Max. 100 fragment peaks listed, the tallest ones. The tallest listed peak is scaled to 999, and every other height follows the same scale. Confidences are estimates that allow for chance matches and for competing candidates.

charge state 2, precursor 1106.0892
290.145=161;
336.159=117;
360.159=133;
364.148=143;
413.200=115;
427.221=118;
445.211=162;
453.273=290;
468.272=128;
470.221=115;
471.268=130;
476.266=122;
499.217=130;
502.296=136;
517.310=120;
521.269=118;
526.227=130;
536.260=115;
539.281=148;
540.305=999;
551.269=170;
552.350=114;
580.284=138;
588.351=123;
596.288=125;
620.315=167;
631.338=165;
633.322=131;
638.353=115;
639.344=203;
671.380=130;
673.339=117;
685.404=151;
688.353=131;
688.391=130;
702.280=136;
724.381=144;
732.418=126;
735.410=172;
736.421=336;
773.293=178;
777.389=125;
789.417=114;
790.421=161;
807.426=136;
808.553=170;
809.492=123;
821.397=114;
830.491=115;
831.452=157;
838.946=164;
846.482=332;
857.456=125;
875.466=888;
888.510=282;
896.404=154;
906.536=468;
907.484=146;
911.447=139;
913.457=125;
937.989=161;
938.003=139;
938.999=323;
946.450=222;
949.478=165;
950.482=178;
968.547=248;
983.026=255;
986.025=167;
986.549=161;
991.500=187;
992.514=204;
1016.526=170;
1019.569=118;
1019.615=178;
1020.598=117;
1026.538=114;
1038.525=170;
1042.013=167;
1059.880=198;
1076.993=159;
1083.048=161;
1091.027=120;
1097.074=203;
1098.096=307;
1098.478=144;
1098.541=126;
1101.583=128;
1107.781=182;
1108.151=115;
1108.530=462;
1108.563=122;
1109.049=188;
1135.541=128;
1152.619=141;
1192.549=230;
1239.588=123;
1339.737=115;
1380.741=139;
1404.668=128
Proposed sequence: LPLESPVAVIGDASGSMEVAIR - 90%
Chemical formula: C96H163N25O32S | Backbone bonds with an ion: 7 of 21 | Observed mass: 2210.164 Da | Residues whose order the peaks leave open: L1-E4, P6-V7, A8-V9, D12-A13, S14-R22
Fragment matches: y9 = 949.478, y11 = 1135.541, y12 = 1192.549, b4 = 453.273, b5 = 540.305, b7 = 736.421, b9 = 906.536, b10 = 1019.615, y20-NH3(2+) = 992.514, b9-H2O = 888.510, prec-H2O(2+) = 1097.074, y9+i = 950.482

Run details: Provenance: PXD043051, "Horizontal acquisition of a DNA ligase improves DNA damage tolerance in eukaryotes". The sample under study is from Adineta vaga. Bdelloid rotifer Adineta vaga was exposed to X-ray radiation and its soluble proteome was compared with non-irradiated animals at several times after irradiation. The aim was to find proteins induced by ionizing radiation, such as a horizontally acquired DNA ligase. The protein sample was treated with trypsin for digestion. Spectra were acquired on timsTOF Pro.